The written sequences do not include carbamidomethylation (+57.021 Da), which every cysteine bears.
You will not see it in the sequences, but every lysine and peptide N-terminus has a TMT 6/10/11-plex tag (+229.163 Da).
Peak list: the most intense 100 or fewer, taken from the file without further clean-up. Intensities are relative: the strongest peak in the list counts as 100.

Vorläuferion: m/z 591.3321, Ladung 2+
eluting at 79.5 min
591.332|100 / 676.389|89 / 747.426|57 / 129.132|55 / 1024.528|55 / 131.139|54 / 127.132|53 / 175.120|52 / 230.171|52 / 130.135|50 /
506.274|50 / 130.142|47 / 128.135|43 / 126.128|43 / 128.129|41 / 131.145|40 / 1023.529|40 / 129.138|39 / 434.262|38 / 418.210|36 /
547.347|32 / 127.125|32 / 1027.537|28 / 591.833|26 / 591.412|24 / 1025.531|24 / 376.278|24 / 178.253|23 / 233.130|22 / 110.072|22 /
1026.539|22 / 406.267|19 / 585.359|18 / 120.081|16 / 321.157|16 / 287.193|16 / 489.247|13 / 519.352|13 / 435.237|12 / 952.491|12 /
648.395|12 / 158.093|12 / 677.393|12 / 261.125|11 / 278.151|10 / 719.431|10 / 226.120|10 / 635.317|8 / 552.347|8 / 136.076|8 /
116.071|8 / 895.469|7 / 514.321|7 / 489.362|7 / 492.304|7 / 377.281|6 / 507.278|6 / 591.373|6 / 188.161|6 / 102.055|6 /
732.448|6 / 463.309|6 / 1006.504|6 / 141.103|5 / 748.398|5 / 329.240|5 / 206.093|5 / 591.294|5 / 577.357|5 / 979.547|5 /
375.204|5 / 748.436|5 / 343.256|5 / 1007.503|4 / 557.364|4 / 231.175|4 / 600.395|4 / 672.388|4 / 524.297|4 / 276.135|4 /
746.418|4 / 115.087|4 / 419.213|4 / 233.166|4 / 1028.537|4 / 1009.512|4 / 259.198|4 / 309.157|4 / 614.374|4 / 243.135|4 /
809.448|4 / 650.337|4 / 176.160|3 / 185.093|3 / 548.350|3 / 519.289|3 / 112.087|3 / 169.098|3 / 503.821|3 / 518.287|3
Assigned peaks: y1 at 175.120, y3 at 435.237, y4 at 506.274, y5 at 635.317, y6 at 748.398, y7 at 895.469, b1 at 287.193, b2 at 434.262, b3 at 547.347, b4 at 676.389, b5 at 747.426, y1-NH3 at 158.093, y2-NH3 at 321.157, y3-NH3 at 418.210, y4-NH3 at 489.247, y5-H2O²⁺ at 309.157, a1 at 259.198, a2 at 406.267, a3 at 519.352, a4 at 648.395, a5 at 719.431, prec²⁺ at 591.332, internal AP-CO at 141.103, internal AP at 169.098, internal PY-CO at 233.130, internal IE at 243.135, internal PY at 261.125, E immonium at 102.055, R-NH3 immonium at 112.087, F immonium at 120.081, Y immonium at 136.076, tag ion at 230.171, reporter ion at 126.128, reporter ion at 127.125, reporter ion at 127.132, reporter ion at 128.129, reporter ion at 128.135, reporter ion at 129.132, reporter ion at 129.138, reporter ion at 130.135, reporter ion at 130.142, reporter ion at 131.139, reporter ion at 131.145, tag ion isotope at 231.175, y3-NH3 isotope at 419.213, y4 isotope at 507.278, b3 isotope at 548.350, prec²⁺ isotope at 591.833, b4 isotope at 677.393, b5 isotope at 748.436
Potential peptides:
#1 GFIEAPYR (99%)
Molecular formula: C53[13C]4H85N12[15N]O14
Calculated monoisotopic mass: 1180.6443 Da
Precursor error: +4.5 ppm
Intensity explained: 72%
Cleavages seen: 6 of 7
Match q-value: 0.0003
Taxon: Desulfitobacterium hafniense
Specificity: one end was not made by the enzyme

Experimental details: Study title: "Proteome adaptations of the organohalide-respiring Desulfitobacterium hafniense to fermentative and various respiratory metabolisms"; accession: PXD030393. The analysed material came from Desulfitobacterium hafniense DCB-2. Cleavage enzyme: trypsin. Setup: Orbitrap Fusion Lumos, HCD.